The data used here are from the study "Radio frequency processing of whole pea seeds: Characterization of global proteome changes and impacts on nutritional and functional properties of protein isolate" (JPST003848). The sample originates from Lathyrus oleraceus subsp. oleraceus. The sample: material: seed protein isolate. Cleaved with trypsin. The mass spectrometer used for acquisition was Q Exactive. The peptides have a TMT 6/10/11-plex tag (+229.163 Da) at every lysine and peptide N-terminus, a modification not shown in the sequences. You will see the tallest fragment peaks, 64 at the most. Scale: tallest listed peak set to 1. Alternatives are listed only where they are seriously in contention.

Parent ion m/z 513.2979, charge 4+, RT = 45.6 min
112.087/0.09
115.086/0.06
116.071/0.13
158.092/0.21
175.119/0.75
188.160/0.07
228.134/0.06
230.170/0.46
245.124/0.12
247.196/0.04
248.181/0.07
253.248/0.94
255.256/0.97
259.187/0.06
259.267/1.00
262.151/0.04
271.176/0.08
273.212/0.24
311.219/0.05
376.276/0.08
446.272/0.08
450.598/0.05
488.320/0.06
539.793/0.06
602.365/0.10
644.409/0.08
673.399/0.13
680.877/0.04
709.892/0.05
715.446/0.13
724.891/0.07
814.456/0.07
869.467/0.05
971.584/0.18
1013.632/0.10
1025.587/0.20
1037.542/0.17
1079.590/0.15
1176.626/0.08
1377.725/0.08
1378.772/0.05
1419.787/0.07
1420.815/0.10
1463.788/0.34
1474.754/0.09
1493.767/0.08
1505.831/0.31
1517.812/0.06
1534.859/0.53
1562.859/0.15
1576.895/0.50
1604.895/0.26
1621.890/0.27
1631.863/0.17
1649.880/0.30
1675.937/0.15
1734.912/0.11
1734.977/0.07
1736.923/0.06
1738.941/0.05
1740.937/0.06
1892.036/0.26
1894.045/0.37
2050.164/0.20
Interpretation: KETYNGSLPNLISR, probability 40%
Matched peaks: 112.087 [R-NH3 immonium], 158.092 [y1-NH3], 175.119 [y1], 230.170 [tag ion], 245.124 [y2-NH3], 262.151 [y2], 488.320 [y4], 602.365 [y5], 1025.587 [precursor 2+], 1534.859 [a10], 1562.859 [b10], 1675.937 [b11], 2050.164 [precursor]